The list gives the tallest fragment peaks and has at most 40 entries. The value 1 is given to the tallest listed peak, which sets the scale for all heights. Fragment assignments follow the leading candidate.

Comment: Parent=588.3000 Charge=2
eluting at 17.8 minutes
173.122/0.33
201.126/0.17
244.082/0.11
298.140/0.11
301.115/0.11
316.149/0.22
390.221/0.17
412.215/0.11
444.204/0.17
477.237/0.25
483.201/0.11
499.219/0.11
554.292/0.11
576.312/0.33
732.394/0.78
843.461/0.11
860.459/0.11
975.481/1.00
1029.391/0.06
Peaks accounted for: 390.221 y3+ +SQR, 477.237 y4+ +S, 576.312 y5+ +V, 732.394 y7+ +GV, 860.459 y8+ +Q, 975.481 y9+ +D, 201.126 b2+ +TV, 316.149 b3+ +D, 444.204 b4+ +Q, 843.461 y8-NH3+, 298.140 b3-H2O+, 483.201 b5-H2O+, 173.122 a2+, 301.115 internal DQG
Best hit: TVDQGVVSSQR (confidence 99%)
Modifications: none | Molecular formula: C47H82N16O19 | Intensity explained: 89% | Bonds covered: 6 of 10 | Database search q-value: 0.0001

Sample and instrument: The peptides result from digestion with trypsin.